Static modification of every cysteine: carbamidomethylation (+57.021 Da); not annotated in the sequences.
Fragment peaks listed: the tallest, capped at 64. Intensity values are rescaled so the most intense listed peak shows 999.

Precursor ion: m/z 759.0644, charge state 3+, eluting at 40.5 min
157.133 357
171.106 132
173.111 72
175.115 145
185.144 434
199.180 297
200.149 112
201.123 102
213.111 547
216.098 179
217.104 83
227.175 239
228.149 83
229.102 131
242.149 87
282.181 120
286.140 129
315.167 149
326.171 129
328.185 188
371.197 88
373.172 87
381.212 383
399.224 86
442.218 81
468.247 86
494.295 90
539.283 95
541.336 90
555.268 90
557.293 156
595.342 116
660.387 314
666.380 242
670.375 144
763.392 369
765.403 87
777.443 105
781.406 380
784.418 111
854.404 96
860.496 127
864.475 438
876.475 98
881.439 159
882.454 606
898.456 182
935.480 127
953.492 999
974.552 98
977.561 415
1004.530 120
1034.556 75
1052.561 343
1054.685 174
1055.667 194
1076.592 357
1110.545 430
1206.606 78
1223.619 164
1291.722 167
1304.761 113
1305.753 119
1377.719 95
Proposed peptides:
1. AIGSDLLNNPDLVATDATISFK | 99%
Modified residues: none | Calculated mass: 2274.1743 Da | Error: -1.3 ppm | Share of listed intensity explained: 51% | Bond coverage: 14 of 21 | Neutral mass: 2274.171 Da | Stretches of unproven order: A1-G3, S4-L6, P10-D11, S20-K22
Peak assignments: 381.212 y3 | 494.295 y4 | 595.342 y5 | 666.380 y6 | 781.406 y7 | 882.454 y8 | 953.492 y9 | 1052.561 y10 | 1377.719 y13 | 242.149 b3 | 557.293 b6 | 670.375 b7 | 784.418 b8 | 898.456 b9 | 1110.545 b11 | 1223.619 b12 | 763.392 y7-H2O | 935.480 y9-H2O | 468.247 y9-H2O²⁺ | 1034.556 y10-H2O | 539.283 b6-H2O | 881.439 b9-NH3 | 1206.606 b12-NH3 | 157.133 a2 | 201.123 IS internal | 326.171 PDL internal | 328.185 DLV internal | 373.172 IGSD internal | 399.224 DLVA internal
Likely also present: LISQVISSLTTSLR/2 at m/z 759.45, with 227.175 b2 | 541.336 b5 | 777.443 y7 | 864.475 y8 | 977.561 y9 | 1291.722 y12

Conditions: The sample derives from Musa AAB Group. Recorded for this sample: material: fruit pulp; extract: phenol extraction, ammonium acetate precipitation, tryptic digest. Proteolysis was carried out with trypsin. Instrument = Q Exactive.